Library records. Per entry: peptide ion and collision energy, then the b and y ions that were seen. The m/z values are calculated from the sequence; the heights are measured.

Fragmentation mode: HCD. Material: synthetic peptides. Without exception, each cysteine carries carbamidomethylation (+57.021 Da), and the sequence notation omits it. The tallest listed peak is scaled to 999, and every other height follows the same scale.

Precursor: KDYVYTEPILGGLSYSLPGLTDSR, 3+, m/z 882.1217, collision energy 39
  175.119 = 96 (y1)
  244.129 = 77 (b2)
  262.151 = 699 (y2)
  373.196 = 67 (y7++)
  377.178 = 42 (y3)
  407.193 = 73 (b3)
  478.226 = 49 (y4)
  498.737 = 17 (b8++)
  506.261 = 89 (b4)
  591.310 = 43 (y5)
  611.821 = 8 (b10++)
  640.332 = 8 (b11++)
  648.331 = 147 (y6)
  669.324 = 68 (b5)
  683.354 = 9 (y13++)
  745.384 = 999 (y7)
  770.372 = 38 (b6)
  858.468 = 117 (y8)
  899.415 = 209 (b7)
  945.500 = 235 (y9)
  996.467 = 23 (b8)
  1108.563 = 128 (y10)
  1109.551 = 182 (b9)
  1195.595 = 158 (y11)
  1222.635 = 28 (b10)
  1279.657 = 9 (b11)
  1308.679 = 16 (y12)
  1336.678 = 48 (b12)
  1365.701 = 10 (y13)
  1422.722 = 38 (y14)
  1535.806 = 13 (y15)
  1536.794 = 8 (b14)

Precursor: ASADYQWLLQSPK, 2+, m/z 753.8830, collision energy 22
  147.113 = 32 (y1)
  159.076 = 142 (b2)
  230.114 = 39 (b3)
  244.166 = 343 (y2)
  331.198 = 999 (y3)
  345.140 = 331 (b4)
  459.256 = 370 (y4)
  500.285 = 30 (y8++)
  508.204 = 276 (b5)
  572.340 = 524 (y5)
  581.816 = 68 (y9++)
  636.262 = 279 (b6)
  639.330 = 40 (y10++)
  674.848 = 185 (y11++)
  685.424 = 413 (y6)
  718.364 = 74 (y12++)
  822.342 = 137 (b7)
  871.504 = 606 (y7)
  935.426 = 134 (b8)
  999.562 = 353 (y8)
  1048.510 = 93 (b9)
  1162.625 = 166 (y9)
  1176.568 = 147 (b10)
  1263.600 = 57 (b11)
  1277.652 = 127 (y10)
  1348.690 = 46 (y11)
  1360.653 = 2 (b12)
  1435.722 = 2 (y12)

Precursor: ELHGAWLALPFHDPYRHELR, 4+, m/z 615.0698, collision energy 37
  175.119 = 182 (y1)
  288.203 = 332 (y2)
  380.193 = 90 (b3)
  404.211 = 20 (b7++)
  408.207 = 63 (y9+++)
  437.214 = 57 (b4)
  457.230 = 37 (y10+++)
  485.764 = 897 (y7++)
  489.581 = 93 (y11+++)
  508.251 = 150 (b5)
  543.278 = 81 (y8++)
  554.305 = 73 (y4)
  611.807 = 229 (y9++)
  685.342 = 205 (y10++)
  686.862 = 18 (b12++)
  693.362 = 32 (y17+++)
  694.331 = 228 (b6)
  733.868 = 999 (y11++)
  790.410 = 110 (y12++)
  807.415 = 223 (b7)
  825.929 = 86 (y13++)
  874.433 = 17 (b15++)
  878.452 = 264 (b8)
  882.471 = 16 (y14++)
  970.522 = 149 (y7)
  991.536 = 29 (b9)
  1085.549 = 15 (y8)

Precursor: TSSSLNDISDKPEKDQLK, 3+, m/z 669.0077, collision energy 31
  147.113 = 251 (y1)
  189.087 = 525 (b2)
  260.197 = 88 (y2)
  429.240 = 124 (y7++)
  493.287 = 93 (y8++)
  503.282 = 58 (y4)
  594.317 = 122 (y10++)
  623.302 = 126 (b12++)
  650.859 = 266 (y11++)
  708.372 = 252 (y12++)
  765.394 = 886 (y13++)
  821.936 = 334 (y14++)
  857.473 = 310 (y7)
  865.452 = 786 (y15++)
  873.413 = 95 (b16++)
  908.968 = 999 (y16++)
  929.955 = 275 (b17++)
  952.484 = 304 (y17++)
  985.568 = 96 (y8)
  1187.627 = 91 (y10)

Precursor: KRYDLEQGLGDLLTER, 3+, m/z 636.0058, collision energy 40
  143.105 = 10 (b2++)
  175.119 = 446 (y1)
  259.650 = 12 (y4++)
  282.150 = 123 (b4++)
  285.203 = 60 (b2)
  304.162 = 100 (y2)
  338.692 = 47 (b5++)
  403.214 = 75 (b6++)
  405.209 = 358 (y3)
  448.267 = 28 (b3)
  467.243 = 37 (b7++)
  495.754 = 54 (b8++)
  518.293 = 478 (y4)
  563.294 = 515 (b4)
  631.377 = 813 (y5)
  638.320 = 33 (b11++)
  672.362 = 10 (y12++)
  676.378 = 180 (b5)
  746.404 = 218 (y6)
  803.426 = 999 (y7)
  805.420 = 357 (b6)
  916.510 = 135 (y8)
  933.479 = 62 (b7)
  973.531 = 351 (y9)
  990.500 = 206 (b8)
  1101.590 = 30 (y10)
  1103.584 = 11 (b9)
  1275.633 = 30 (b11)

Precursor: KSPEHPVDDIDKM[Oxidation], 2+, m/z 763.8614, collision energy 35
  166.053 = 999 (y1)
  216.134 = 62 (b2)
  294.148 = 404 (y2)
  409.175 = 239 (y3)
  442.230 = 72 (b4)
  503.235 = 102 (b9++)
  522.259 = 136 (y4)
  543.250 = 157 (y9++)
  579.289 = 536 (b5)
  617.291 = 89 (b11++)
  637.286 = 145 (y5)
  656.298 = 349 (y11++)
  681.338 = 161 (b12++)
  699.814 = 170 (y12++)
  752.313 = 52 (y6)
  775.410 = 59 (b7)
  890.437 = 116 (b8)
  948.434 = 447 (y8)
  1005.464 = 163 (b9)
  1085.493 = 68 (y9)
  1118.548 = 133 (b10)
  1233.575 = 175 (b11)

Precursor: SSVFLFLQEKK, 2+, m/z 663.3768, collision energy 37
  147.113 = 178 (y1)
  175.071 = 423 (b2)
  274.140 = 654 (b3)
  275.208 = 449 (y2)
  396.734 = 56 (y6++)
  404.250 = 280 (y3)
  421.208 = 192 (b4)
  453.276 = 59 (y7++)
  526.811 = 112 (y8++)
  532.309 = 319 (y4)
  534.292 = 43 (b5)
  576.345 = 37 (y9++)
  590.324 = 6 (b10++)
  619.861 = 10 (y10++)
  645.393 = 534 (y5)
  681.361 = 7 (b6)
  792.461 = 999 (y6)
  905.545 = 671 (y7)
  1052.614 = 585 (y8)
  1151.682 = 70 (y9)
  1238.714 = 6 (y10)

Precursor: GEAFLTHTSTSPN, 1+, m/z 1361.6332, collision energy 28
  230.114 = 64 (y2)
  258.108 = 43 (b3)
  405.177 = 43 (b4)
  606.273 = 44 (y6)
  619.309 = 70 (b6)
  743.332 = 685 (y7)
  756.367 = 659 (b7)
  844.380 = 405 (y8)
  857.415 = 999 (b8)
  944.447 = 339 (b9)
  957.464 = 100 (y9)
  1045.495 = 468 (b10)
  1104.532 = 189 (y10)
  1132.527 = 961 (b11)
  1175.569 = 155 (y11)

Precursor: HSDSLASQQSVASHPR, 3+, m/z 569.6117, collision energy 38
  175.119 = 701 (y1)
  225.098 = 309 (b2)
  272.172 = 509 (y2)
  306.143 = 126 (b6++)
  349.659 = 122 (b7++)
  427.157 = 231 (b4)
  496.263 = 378 (y4)
  540.241 = 288 (b5)
  567.300 = 795 (y5)
  611.278 = 558 (b6)
  666.368 = 435 (y6)
  698.310 = 249 (b7)
  753.400 = 999 (y7)
  881.459 = 412 (y8)
  1041.460 = 211 (b10)

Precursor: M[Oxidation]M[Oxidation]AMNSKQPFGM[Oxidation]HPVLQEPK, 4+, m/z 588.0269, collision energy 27
  244.166 = 237 (y2)
  295.078 = 105 (b2)
  366.115 = 38 (b3)
  405.740 = 179 (y7++)
  413.666 = 14 (b7++)
  465.908 = 177 (y12+++)
  474.269 = 18 (y8++)
  477.696 = 132 (b8++)
  497.156 = 31 (b4)
  501.267 = 11 (y4)
  513.879 = 28 (b13+++)
  576.298 = 109 (y10++)
  580.303 = 18 (y15+++)
  611.199 = 36 (b5)
  614.351 = 57 (y5)
  618.317 = 62 (y16+++)
  649.832 = 73 (y11++)
  659.633 = 22 (b17+++)
  661.997 = 176 (y17+++)
  685.677 = 263 (y18+++)
  698.358 = 999 (y12++)
  702.647 = 99 (b18+++)
  734.688 = 47 (y19+++)
  762.387 = 52 (y13++)
  770.314 = 37 (b13++)
  810.472 = 151 (y7)
  826.326 = 82 (b7)
  947.531 = 21 (y8)

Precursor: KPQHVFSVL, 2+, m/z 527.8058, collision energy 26
  132.102 = 200 (y1)
  226.155 = 54 (b2)
  231.170 = 255 (y2)
  295.674 = 39 (b5++)
  318.202 = 68 (y3)
  354.214 = 34 (b3)
  369.208 = 289 (b6++)
  412.724 = 999 (b7++)
  415.232 = 9 (y7++)
  462.259 = 891 (b8++)
  463.758 = 12 (y8++)
  465.271 = 65 (y4)
  491.272 = 119 (b4)
  564.339 = 10 (y5)
  590.341 = 250 (b5)
  701.398 = 32 (y6)
  737.409 = 287 (b6)
  824.441 = 477 (b7)
  829.457 = 16 (y7)
  923.510 = 259 (b8)
  926.509 = 53 (y8)

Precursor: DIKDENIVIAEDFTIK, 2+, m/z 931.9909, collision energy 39
  147.113 = 999 (y1)
  229.118 = 254 (b2)
  260.197 = 654 (y2)
  357.213 = 208 (b3)
  361.245 = 567 (y3)
  472.240 = 336 (b4)
  508.313 = 667 (y4)
  601.283 = 519 (b5)
  623.340 = 509 (y5)
  715.326 = 180 (b6)
  752.383 = 256 (y6)
  823.420 = 602 (y7)
  828.410 = 360 (b7)
  927.478 = 250 (b8)
  936.504 = 411 (y8)
  1035.572 = 358 (y9)
  1148.656 = 47 (y10)
  1262.699 = 50 (y11)

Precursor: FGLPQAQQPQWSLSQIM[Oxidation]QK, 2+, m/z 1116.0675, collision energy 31
  147.113 = 30 (y1)
  205.097 = 87 (b2)
  275.171 = 104 (y2)
  318.181 = 98 (b3)
  415.234 = 52 (b4)
  422.207 = 498 (y3)
  535.291 = 291 (y4)
  543.293 = 183 (b5)
  614.330 = 308 (b6)
  663.349 = 151 (y5)
  681.348 = 55 (y11++)
  742.388 = 230 (b7)
  750.381 = 504 (y6)
  809.406 = 28 (y13++)
  863.466 = 200 (y7)
  870.447 = 446 (b8)
  950.498 = 481 (y8)
  957.481 = 706 (y16++)
  1014.023 = 27 (y17++)
  1095.558 = 59 (b10)
  1136.577 = 207 (y9)
  1264.635 = 61 (y10)
  1361.688 = 999 (y11)
  1489.747 = 82 (y12)
  1617.805 = 49 (y13)

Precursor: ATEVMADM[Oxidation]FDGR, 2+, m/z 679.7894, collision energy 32
  173.092 = 297 (b2)
  175.119 = 54 (y1)
  232.140 = 525 (y2)
  302.135 = 624 (b3)
  347.167 = 92 (y3)
  378.653 = 20 (y6++)
  401.203 = 284 (b4)
  414.171 = 29 (y7++)
  479.691 = 95 (y8++)
  494.236 = 131 (y4)
  529.226 = 25 (y9++)
  532.244 = 27 (b5)
  603.281 = 9 (b6)
  641.271 = 254 (y5)
  718.308 = 6 (b7)
  756.298 = 435 (y6)
  827.335 = 810 (y7)
  958.376 = 999 (y8)
  1057.444 = 309 (y9)
  1186.487 = 126 (y10)